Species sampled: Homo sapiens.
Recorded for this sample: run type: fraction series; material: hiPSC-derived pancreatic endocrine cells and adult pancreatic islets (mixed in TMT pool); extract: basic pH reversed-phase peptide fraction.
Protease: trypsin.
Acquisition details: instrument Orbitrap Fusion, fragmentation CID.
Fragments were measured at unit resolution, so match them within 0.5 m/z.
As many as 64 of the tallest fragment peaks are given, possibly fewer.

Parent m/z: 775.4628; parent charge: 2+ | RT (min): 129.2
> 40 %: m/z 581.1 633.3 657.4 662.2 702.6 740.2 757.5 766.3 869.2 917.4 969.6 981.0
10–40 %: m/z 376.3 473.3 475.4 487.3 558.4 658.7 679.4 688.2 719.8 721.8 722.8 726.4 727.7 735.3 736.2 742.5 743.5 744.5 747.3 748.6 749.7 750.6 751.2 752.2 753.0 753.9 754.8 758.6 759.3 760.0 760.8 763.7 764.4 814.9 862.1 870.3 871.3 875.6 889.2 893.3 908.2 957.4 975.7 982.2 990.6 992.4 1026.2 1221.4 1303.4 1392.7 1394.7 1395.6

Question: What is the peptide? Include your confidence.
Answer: (tmt)-VASAVLFPC(cam)K(tmt) - 99%

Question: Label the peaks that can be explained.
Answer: y1 (376.3); b3 (487.3); b4 (558.4); y3 (633.3); b5 (657.4); precursor-H2O++ (766.3); y5 (893.3); b7 (917.4); y6 (992.4)

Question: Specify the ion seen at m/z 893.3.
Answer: m/z 893.3 is assigned as y5, that is, the last 5 residues (LFPCK), charge 1+.

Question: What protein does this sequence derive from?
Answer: E3 ubiquitin-protein ligase SIAH2 (SIAH2, O43255), residues 130 to 139.